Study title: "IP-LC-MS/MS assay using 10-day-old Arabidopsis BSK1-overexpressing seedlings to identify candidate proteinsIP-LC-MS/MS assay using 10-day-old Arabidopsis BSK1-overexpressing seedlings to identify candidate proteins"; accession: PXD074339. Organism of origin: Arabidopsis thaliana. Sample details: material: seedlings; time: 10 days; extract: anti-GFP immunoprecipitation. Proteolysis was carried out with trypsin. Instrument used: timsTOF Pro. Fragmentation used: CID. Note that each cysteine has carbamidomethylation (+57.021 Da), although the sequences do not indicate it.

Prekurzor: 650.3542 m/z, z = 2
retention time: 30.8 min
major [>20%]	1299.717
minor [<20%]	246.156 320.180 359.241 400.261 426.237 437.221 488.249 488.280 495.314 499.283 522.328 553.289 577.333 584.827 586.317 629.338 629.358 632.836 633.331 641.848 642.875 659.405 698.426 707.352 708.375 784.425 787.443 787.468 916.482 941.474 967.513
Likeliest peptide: NRLEEVAEIAR (90%)
Share of listed intensity explained: 12% | Cleavages seen: 5 of 10 | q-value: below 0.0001 | Protein match: 11-beta-hydroxysteroid dehydrogenase 1A (HSD1, P0DKC5) | Taxon: Arabidopsis thaliana | Observed mass: 1298.694 Da | Order not fixed by the main ion series: N1-L3, E5-A7, A10-R11
Ion assignments: 246.156 y(2) +AR; 359.241 y(3) +I; 488.280 y(4) +E; 787.443 y(7) +EVA; 916.482 y(8) +E; 941.474 b(8); 584.827 y(10)-NH3++; 641.848 p-NH3++